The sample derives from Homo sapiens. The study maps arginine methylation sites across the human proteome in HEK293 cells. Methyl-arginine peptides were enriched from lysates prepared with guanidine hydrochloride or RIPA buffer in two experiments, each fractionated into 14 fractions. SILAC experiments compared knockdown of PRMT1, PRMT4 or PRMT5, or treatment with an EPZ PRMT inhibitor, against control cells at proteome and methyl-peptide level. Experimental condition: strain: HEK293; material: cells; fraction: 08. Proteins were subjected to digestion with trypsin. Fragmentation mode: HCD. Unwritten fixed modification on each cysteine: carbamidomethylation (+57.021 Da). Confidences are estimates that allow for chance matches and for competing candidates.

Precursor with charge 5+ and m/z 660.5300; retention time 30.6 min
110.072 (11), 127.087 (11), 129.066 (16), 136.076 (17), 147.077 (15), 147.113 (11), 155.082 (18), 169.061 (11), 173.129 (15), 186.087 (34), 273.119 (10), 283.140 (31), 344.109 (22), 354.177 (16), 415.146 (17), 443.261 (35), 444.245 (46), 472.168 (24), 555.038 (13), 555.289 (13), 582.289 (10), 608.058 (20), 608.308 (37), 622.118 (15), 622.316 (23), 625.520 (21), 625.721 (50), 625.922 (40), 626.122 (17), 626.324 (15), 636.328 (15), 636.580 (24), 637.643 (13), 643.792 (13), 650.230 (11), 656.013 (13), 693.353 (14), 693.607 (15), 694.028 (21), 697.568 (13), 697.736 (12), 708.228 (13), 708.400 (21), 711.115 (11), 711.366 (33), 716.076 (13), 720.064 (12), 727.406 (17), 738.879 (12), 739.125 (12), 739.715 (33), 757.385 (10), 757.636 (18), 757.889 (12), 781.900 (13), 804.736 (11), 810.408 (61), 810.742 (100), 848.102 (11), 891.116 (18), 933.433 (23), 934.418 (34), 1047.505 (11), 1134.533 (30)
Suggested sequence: SSPGQAVELPDHN[Deamidated]GLGYPARPSVHEHHRPR
Conf.: tentative, 50%
Also possible: SSPGQ[Deamidated]AVELPDHNGLGYPARPSVHEHHRPR (doubtful, 5%); something unlisted (tentative, 45%)
Too few site-determining ions to place the modification firmly.
Precursor neutral mass: 3297.614 Da
Fragment assignments (top candidate): imm H = 110.072, imm Y = 136.076, a2+ = 147.077, y28^5 = 625.721, y28^5 isotope = 625.922, y28^5 2nd isotope = 626.122, y10++ = 626.324, y17+++ = 656.013, y21+++ = 810.742